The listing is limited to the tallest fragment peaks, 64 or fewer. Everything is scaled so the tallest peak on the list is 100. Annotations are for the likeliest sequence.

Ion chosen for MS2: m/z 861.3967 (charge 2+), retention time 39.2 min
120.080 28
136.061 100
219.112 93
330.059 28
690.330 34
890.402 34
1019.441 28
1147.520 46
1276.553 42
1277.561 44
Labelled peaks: 690.330 = y(5), 890.402 = y(7) +AE, 1019.441 = y(8) +E, 1147.520 = y(9) +Q, 1276.553 = y(10) +E, 219.112 = b(2) +FA, 120.080 = immonium F, 1277.561 = y(10) iso1
Suggested sequence: FAVQEQEAENNTWR
Estimated confidence: good, 90%
Modifications: none
Precursor error: -1.0 ppm
Observed mass: 1720.779 Da
Residues the ladder does not order: F1-A2, V3-Q4, A8-E9, N10-R14

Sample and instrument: Organism: Saccharomyces cerevisiae. The sample: strain: BY4741; material: cells; genotype: ARD1-protein A tagged; treatment: bait Ard1p (NatA); extract: IgG affinity purification of translating ribosomes (sel-TRAP). The peptides come from proteins digested with trypsin. The instrument in this experiment was Q Exactive; ions were fragmented by HCD.